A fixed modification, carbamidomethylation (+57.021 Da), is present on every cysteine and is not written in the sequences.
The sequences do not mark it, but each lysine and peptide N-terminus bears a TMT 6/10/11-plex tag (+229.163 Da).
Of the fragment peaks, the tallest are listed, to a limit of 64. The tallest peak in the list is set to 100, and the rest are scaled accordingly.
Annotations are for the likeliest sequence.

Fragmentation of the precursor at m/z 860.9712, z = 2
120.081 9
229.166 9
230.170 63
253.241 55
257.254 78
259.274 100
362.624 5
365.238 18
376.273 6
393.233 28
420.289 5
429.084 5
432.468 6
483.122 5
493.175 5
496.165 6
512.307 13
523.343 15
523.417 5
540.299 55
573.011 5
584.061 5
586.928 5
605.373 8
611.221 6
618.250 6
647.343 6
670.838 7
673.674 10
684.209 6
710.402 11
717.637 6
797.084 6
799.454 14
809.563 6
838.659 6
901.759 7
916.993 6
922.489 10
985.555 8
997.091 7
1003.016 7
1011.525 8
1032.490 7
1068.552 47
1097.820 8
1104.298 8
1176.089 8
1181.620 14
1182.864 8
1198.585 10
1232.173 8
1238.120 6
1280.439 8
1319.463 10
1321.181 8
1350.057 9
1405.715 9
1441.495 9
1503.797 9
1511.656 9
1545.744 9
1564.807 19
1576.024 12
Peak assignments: 376.273 = y1+ +K | 523.343 = y2+ +F | 799.454 = y4+ +FE | 1011.525 = y6+ +PD | 1068.552 = y7+ +G | 1181.620 = y8+ +I | 393.233 = b1+ +Y | 540.299 = b2+ +F | 710.402 = b4+ +IG | 922.489 = b6+ +PD | 1198.585 = b8+ +FE | 365.238 = a1+ | 512.307 = a2+ | 120.081 = Imm-F | 230.170 = whole tag
Call: YFIGPDFEFK (0.99)
Molecular formula: C80[13C]8H123N13[15N]2O20 | Monoisotopic mass: 1719.9278 Da | Precursor mass error: +0.0 ppm | Explained intensity: 36% | Cleavages seen: 7 of 9 | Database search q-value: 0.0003 | Taxon: Mytilus galloprovincialis | Precursor neutral mass: 1719.928 Da

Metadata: The origin of the sample is Mytilus galloprovincialis. Recorded for this sample: run type: fraction series; material: gills; mixed conditions: control, solvent control (acetone) and TDCPP 10 µg/L at 7 and 28 days; extract: high pH reversed-phase peptide fraction; fraction: fraction 6. Proteins were digested with trypsin. The data come from LTQ Orbitrap Elite.